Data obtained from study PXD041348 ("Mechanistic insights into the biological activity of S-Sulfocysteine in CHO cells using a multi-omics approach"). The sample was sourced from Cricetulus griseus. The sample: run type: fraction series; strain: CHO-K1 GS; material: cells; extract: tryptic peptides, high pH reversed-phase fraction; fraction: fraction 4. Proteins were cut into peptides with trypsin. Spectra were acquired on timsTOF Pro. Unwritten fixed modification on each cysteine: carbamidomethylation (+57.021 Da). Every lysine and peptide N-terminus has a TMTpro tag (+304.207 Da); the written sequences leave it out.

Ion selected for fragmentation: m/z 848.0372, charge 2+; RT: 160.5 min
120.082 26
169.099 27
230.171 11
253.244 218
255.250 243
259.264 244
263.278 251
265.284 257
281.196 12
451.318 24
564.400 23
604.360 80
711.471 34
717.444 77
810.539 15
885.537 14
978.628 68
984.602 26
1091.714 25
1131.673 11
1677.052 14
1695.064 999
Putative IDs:
1. ALDLPAVFLK 99%
Modified residues: only the fixed ones; Chemical formula: C69[13C]14H137N13[15N]4O19; Calculated mass: 1694.0628 Da; Mass error: -1.7 ppm; Matched intensity: 53%; Bond coverage: 6 of 9; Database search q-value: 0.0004; Precursor neutral mass: 1694.060 Da; Specificity: one end was not made by the enzyme; Stretches of unproven order: A1-D3, P5-A6
Assignments: 120.082 = F immonium, 451.318 = y1, 564.400 = y2, 604.360 = b3, 711.471 = y3, 717.444 = b4, 810.539 = y4, 885.537 = b6, 978.628 = y6, 984.602 = b7, 1091.714 = y7, 1131.673 = b8, 1695.064 = precursor